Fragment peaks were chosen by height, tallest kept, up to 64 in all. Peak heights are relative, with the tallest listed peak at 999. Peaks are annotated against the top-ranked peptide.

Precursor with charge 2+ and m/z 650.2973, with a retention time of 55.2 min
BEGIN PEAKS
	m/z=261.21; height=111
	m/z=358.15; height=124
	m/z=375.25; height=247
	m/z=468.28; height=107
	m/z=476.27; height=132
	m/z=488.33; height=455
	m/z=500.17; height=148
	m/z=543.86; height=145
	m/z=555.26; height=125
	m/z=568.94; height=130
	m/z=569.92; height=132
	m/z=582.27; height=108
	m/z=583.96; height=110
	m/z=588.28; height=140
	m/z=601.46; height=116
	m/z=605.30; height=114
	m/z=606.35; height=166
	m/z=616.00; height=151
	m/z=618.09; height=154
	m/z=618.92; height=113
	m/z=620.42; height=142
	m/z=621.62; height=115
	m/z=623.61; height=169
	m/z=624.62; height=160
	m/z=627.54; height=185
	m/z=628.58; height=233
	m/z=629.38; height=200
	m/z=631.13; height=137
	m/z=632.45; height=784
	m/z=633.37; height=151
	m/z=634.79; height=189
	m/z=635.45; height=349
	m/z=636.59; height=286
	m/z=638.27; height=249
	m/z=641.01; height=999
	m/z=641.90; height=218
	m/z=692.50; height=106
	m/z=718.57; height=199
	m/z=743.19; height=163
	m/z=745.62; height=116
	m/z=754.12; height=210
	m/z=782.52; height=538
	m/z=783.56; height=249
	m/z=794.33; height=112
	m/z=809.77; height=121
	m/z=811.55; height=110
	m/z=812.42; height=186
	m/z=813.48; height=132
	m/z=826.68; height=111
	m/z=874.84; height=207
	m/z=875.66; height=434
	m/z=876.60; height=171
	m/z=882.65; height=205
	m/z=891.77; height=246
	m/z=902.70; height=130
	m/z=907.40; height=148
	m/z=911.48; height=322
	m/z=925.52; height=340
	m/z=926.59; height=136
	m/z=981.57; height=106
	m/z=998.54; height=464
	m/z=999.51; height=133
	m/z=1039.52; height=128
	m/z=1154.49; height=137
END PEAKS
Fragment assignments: 261.21 is y2, 375.25 is y3, 488.33 is y4, 500.17 is b5-H2O or y8 2+, 635.45 is y5, 641.01 is precursor-H2O 2+, 782.52 is y6, 783.56 is y6 iso1, 794.33 is b7-H2O, 812.42 is b7, 907.40 is b8-H2O, 911.48 is y7, 925.52 is b8, 926.59 is b8 iso1, 981.57 is y8-NH3, 998.54 is y8, 999.51 is y8 iso1, 1039.52 is b9
Suggested sequence: N(deam)GESEFFLNNK
Reliability: very likely, 95%
Chemical formula: C57H82N14O21
Backbone bonds with an ion: 7 of 10
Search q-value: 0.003
Protein match: Chromosome partition protein Smc (smc, A0AB74R098)
Position in protein: 107-117
Protein's organism: Clostridioides difficile
Order not shown by the fragments: N1-E3, N10-K11

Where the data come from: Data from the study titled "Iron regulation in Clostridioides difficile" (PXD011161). The specimen is from Clostridioides difficile 050-P50-2011. The protein sample was treated with trypsin for digestion. Fragmentation was carried out by CID, with LTQ Orbitrap Elite as the instrument. Fragment m/z values are accurate only to about 0.5.